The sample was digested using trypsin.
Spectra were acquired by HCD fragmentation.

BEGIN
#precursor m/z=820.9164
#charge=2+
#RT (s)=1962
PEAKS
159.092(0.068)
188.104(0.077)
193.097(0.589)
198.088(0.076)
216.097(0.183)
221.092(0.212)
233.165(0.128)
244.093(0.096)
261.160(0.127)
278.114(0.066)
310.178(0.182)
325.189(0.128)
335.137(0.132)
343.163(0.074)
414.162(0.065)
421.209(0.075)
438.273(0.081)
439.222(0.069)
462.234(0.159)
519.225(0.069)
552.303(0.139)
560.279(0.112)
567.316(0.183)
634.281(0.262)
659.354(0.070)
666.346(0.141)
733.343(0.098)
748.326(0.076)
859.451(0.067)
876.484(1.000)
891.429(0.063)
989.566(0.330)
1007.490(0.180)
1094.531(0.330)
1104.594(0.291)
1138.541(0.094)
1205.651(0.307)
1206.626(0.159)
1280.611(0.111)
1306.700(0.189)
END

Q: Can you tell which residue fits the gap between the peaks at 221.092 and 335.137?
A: Gap 114.045: asparagine (N), residue mass 114.043.

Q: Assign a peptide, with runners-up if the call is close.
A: GYNTTDLPLNLEYK - 0.99

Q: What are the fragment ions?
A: 876.484 y7; 193.097 a2; 989.566 y8; 1205.651 y10; 1104.594 y9; 221.092 b2; 1306.700 y11; 216.097 int(NT); 567.316 int(PLNLE); 310.178 y2; 666.346 y5; 552.303 y4; 335.137 b3; 325.189 int(PLN); 438.273 int(LPLN); 188.104 int(NT-CO); 748.326 b7-NH3; 198.088 int(NT-H2O); 421.209 y3-H2O; 439.222 y3; 519.225 b5-H2O; 859.451 y7-NH3; 278.114 int(YN)

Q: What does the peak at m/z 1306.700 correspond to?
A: The annotation at m/z 1306.700 is y11, which stands for the last 11 residues (TTDLPLNLEYK), charge 1+.